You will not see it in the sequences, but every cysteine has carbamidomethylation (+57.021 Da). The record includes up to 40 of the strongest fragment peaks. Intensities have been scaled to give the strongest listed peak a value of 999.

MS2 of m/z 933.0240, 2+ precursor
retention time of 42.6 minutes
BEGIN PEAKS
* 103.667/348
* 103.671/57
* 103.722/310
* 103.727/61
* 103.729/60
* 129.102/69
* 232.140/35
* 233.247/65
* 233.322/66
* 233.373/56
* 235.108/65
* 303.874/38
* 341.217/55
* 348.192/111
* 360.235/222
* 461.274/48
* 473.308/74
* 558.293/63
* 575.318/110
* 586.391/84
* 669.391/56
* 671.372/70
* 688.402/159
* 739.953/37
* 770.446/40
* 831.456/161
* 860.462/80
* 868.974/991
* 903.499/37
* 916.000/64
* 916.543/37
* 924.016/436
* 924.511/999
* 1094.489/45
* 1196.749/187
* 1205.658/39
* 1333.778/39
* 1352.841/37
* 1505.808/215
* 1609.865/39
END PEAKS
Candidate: RVIQYFASIAAIGDRGK
Certainty: 90%
Elemental formula: C84H137N25O23
Calculated mass: 1864.0319 Da
Precursor mass error: +0.8 ppm
Explained intensity: 41%
Taxon: Homo sapiens
Order taken from the database: R1-V2, I3-Y5, F6-A10, A11-D14, G16-K17
What each peak is: y3+ (360.235), y12+ (1205.658), y15+ (1609.865), b10++ (575.318), b14+ (1505.808), b15++ (831.456), y1-H2O+ (129.102), p-H2O++ (924.016), p-NH3++ (924.511), internal VIQ (341.217)

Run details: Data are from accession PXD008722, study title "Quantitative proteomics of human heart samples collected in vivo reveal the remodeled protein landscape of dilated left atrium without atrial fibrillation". The specimen is from Homo sapiens. Conditions of this sample: material: right atrium biopsy; clinical group: mitral valve regurgitation; fraction: 6. Enzyme used for proteolysis: trypsin. Instrument: Q Exactive (fragmentation by HCD).